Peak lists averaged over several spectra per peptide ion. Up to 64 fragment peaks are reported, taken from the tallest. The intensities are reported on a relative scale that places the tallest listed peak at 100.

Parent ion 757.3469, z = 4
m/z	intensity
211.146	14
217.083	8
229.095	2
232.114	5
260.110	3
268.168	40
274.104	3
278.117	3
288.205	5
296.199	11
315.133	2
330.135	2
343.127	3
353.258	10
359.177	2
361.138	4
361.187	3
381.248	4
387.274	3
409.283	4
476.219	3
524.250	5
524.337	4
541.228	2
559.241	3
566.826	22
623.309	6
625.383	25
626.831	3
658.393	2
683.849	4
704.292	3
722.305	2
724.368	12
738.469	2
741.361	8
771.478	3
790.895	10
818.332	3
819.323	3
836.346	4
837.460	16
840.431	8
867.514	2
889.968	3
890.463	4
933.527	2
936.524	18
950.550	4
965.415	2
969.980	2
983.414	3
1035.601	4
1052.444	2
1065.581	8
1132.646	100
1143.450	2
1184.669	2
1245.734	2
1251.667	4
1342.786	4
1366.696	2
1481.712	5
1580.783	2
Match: TDGSPTYNFC(cam)VVVDDWDMEITHVIRG
Reliability: highly likely, 90%
Modifications: carbamidomethylation on C10 | Theoretical neutral mass: 3025.3586 Da | Cleavages seen: 8 of 25
Fragment assignments: 217.08 (b2), 274.10 (b3), 343.13 (b4-H2O), 361.14 (b4), 541.23 (b6-H2O), 559.24 (b6), 704.29 (b7-H2O), 722.31 (b7), 818.33 (b8-H2O), 819.32 (b8-NH3), 836.35 (b8), 965.42 (b9-H2O), 983.41 (b9), 1143.45 (b10)

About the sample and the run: Material from Escherichia coli was analysed. Fragmentation technique: HCD.